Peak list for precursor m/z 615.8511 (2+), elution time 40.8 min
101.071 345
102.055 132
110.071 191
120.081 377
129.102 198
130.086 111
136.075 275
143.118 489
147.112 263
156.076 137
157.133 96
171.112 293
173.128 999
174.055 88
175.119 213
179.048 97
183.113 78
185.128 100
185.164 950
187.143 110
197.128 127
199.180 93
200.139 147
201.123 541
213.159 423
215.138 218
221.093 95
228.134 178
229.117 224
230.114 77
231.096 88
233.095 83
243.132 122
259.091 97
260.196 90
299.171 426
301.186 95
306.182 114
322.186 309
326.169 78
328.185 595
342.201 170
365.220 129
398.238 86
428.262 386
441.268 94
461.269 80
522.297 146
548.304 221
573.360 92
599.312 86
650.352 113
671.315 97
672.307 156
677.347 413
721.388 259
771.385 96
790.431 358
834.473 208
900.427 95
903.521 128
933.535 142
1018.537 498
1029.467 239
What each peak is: {"147.11": "y1", "260.20": "y2", "461.27": "y4", "548.30": "y5", "677.35": "y6", "790.43": "y7", "903.52": "y8", "1018.54": "y9", "213.16": "b2", "328.19": "b3", "441.27": "b4", "129.10": "y1-H2O", "130.09": "y1-NH3", "185.16": "a2", "342.20": "internal LDL", "102.06": "E immonium"}
Best candidate: VLDLLESSNLK (confidence 99%)
Modifications: none
Formula: C54H95N13O19
Monoisotopic mass: 1229.6867 Da
Precursor mass error: +0.8 ppm
Share of listed intensity explained: 34%
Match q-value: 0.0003
Observed mass: 1229.688 Da
Order not shown by the fragments: V1-L2, S8-N9

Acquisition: The sample is from Arabidopsis thaliana. Conditions of this sample: material: anthers; time: flower stage 12-15; genotype: wild type; extract: anti-FLAG immunoprecipitation. Digest: trypsin. MS2 spectra: HCD, acquired on LTQ.